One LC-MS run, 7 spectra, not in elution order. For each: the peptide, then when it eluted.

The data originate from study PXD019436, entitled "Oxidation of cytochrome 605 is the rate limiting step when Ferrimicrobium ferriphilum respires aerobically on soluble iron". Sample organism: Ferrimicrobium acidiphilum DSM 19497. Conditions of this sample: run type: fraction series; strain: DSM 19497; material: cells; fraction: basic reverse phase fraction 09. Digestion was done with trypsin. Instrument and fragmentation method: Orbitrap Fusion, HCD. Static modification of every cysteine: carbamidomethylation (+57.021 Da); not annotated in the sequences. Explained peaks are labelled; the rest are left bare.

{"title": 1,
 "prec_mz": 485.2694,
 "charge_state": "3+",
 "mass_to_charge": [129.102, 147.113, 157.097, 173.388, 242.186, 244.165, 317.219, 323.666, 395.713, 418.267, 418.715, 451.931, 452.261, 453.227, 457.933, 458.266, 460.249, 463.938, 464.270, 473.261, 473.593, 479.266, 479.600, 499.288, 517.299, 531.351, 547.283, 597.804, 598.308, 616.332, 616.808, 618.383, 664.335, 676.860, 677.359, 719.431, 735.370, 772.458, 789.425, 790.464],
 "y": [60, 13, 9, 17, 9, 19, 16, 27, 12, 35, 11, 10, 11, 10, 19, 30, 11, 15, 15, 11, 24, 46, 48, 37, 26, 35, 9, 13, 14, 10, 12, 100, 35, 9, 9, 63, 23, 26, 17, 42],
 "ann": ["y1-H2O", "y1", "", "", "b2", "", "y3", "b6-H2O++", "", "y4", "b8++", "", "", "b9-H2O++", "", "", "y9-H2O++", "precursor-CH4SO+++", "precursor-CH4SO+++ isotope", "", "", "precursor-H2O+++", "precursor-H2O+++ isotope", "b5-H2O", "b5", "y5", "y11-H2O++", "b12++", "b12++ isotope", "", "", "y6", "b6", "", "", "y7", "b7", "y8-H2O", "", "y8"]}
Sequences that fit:
- KLTSSM[Oxidation]ATSLTGLK [99%]
Retention time: 22.8 min

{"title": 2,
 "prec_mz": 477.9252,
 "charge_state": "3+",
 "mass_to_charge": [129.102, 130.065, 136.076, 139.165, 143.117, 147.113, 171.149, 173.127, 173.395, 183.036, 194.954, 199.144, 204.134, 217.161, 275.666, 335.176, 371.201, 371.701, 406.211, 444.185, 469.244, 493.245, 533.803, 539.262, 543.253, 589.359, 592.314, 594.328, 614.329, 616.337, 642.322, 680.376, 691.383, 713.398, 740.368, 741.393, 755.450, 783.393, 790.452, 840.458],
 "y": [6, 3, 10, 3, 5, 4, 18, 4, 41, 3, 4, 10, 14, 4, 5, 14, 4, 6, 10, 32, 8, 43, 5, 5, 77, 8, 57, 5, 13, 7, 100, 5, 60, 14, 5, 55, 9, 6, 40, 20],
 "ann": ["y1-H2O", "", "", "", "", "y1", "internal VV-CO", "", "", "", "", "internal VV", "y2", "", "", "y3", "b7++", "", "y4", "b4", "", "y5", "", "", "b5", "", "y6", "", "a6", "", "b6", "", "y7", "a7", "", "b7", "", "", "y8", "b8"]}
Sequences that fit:
- RGDDVVVVVSAMGK [99%]
Retention time: 28.8 min

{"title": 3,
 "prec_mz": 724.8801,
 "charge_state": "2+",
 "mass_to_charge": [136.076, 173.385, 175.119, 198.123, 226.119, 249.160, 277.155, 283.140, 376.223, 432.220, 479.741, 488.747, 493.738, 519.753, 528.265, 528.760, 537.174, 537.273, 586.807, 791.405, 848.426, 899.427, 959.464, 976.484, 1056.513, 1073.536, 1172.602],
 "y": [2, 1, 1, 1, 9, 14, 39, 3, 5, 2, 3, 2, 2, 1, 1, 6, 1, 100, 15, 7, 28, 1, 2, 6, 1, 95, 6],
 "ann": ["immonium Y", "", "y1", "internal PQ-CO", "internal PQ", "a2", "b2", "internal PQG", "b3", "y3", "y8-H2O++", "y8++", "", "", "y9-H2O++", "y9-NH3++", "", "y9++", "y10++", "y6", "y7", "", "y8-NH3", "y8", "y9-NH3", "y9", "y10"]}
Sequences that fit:
- YLVPQGPYVQER [99%]
Retention time: 29.5 min

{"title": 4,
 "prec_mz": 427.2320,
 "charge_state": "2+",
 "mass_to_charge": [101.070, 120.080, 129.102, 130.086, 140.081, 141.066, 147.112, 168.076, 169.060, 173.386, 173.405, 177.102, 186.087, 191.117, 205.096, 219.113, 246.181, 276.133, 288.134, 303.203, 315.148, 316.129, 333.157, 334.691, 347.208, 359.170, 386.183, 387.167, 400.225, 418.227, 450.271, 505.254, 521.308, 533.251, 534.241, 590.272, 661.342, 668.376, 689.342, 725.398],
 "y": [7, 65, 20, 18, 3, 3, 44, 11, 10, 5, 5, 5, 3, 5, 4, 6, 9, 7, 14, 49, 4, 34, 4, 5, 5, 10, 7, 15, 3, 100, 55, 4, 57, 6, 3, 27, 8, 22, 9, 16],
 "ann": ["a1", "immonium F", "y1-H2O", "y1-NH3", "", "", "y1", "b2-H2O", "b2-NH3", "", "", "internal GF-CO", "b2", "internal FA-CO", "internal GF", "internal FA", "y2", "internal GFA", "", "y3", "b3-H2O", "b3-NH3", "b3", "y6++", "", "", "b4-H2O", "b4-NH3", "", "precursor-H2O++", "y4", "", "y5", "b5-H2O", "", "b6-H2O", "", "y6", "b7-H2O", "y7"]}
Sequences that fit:
- QGFAFGVK [99%]
Retention time: 28.3 min

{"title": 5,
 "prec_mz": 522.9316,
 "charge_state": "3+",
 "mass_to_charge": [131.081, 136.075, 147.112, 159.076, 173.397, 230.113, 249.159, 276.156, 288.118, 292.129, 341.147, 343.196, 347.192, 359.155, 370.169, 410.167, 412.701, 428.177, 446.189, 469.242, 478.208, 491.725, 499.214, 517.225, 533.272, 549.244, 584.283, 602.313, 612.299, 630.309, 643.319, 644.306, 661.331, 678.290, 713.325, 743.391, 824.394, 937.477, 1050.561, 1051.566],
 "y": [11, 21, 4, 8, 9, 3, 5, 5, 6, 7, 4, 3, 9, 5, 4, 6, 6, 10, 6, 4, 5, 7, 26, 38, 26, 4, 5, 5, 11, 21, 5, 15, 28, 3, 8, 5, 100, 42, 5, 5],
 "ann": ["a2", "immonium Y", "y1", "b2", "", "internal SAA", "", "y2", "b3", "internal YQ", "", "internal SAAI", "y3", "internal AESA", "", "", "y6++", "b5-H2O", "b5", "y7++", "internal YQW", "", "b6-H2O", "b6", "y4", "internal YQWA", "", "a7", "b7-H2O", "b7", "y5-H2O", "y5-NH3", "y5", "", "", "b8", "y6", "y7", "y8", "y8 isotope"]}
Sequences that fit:
- SAESAAIIYQWAEK [98%]
Retention time: 35.3 min

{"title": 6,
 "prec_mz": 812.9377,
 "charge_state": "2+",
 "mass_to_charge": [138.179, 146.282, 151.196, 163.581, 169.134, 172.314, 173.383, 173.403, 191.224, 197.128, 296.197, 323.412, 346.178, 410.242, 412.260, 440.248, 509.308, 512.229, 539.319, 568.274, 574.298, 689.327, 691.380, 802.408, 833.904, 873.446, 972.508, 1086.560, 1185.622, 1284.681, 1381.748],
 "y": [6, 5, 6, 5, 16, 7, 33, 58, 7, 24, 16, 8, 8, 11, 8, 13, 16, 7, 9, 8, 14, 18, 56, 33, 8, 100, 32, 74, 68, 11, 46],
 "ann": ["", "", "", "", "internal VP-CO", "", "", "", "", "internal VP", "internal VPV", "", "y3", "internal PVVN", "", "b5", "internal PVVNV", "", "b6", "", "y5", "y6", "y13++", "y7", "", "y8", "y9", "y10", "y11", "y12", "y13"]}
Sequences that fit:
- SGVPVVNVALDEVNGR [99%]
Retention time: 35.5 min

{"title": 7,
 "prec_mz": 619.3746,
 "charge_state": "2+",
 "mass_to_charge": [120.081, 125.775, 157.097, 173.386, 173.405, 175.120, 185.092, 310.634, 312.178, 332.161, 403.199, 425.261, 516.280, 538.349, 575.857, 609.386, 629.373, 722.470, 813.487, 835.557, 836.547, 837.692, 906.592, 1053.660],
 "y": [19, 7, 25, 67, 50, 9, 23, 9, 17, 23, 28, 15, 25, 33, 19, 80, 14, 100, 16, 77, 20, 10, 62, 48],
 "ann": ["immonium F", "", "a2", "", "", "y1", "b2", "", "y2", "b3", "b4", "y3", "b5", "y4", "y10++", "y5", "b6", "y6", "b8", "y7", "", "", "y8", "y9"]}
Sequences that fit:
- SPFALLALIHR [99%]
Retention time: 40.3 min